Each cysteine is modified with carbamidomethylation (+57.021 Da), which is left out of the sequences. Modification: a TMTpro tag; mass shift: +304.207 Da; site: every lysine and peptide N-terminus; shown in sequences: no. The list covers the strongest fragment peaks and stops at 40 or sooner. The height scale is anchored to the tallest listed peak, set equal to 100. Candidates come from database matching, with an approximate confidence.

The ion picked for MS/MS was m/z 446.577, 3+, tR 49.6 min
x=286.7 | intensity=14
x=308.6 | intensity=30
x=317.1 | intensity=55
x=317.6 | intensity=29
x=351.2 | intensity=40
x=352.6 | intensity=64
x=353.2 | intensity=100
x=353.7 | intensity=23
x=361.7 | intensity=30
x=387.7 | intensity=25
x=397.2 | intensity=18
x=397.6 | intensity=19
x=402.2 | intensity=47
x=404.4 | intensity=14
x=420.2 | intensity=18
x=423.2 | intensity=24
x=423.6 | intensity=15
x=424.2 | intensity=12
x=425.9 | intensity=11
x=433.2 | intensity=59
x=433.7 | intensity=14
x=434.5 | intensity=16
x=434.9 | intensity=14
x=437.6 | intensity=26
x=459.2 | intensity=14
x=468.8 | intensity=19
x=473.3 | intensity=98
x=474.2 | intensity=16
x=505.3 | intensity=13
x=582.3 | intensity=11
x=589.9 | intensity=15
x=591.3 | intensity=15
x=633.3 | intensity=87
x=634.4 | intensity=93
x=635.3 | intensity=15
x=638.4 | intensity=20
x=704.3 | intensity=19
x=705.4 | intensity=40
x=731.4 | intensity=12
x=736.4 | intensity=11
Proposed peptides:
* VTEACANLR - 0.99
Elemental formula: C49[13C]7H97N15[15N]2O18S; Calculated monoisotopic mass: 1336.7094 Da; Bond coverage: 7 of 8; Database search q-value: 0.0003; Source protein: Fructose-bisphosphate aldolase (KY5_4254, A0A291QCC4); Neutral mass: 1336.709 Da; Order taken from the database: N7-L8
Peaks accounted for: 473.3 y4+; 634.4 b3+; 633.3 y5+; 352.6 y6++; 433.2 b5++; 317.1 y5++; 402.2 y3+; 705.4 b4+; 704.3 y6+; 468.8 b6++; 474.2 y4+ iso1; 635.3 b3+ iso1; 404.4 b1+; 505.3 b2+; 582.3 b8++

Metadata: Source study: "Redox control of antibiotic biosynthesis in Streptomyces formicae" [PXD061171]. The sample derives from Streptomyces formicae. The sample: material: whole-cell biomass; medium: SFM agar; time: 5 days growth. The proteins had been digested by trypsin. The instrument was Orbitrap Eclipse, and the fragmentation method was CID. Fragment tolerance: 0.5 m/z.